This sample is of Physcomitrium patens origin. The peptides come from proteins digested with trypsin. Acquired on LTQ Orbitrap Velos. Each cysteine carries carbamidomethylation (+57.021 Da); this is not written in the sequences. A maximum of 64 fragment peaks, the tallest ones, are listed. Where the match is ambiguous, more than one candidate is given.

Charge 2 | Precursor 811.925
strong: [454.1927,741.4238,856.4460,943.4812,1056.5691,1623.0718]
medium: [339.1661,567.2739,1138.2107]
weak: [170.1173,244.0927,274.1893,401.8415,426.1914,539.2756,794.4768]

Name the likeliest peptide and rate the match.
(-17.03)-QVQDLLSDPQLEVR - 0.99

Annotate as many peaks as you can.
y6 at 741.4238 | y8 at 943.4812 | y9 at 1056.5691 | b4 at 454.1927 | y7 at 856.4460 | b5 at 567.2739 | b3 at 339.1661 | internal QD at 244.0927 | y2 at 274.1893

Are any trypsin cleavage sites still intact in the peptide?
No.

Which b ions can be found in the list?
b3, b4 and b5.

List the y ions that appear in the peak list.
y2, y6, y7, y8 and y9.

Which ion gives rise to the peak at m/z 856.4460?
The signal at m/z 856.4460 corresponds to y7, namely the last 7 residues (DPQLEVR), charge 1+.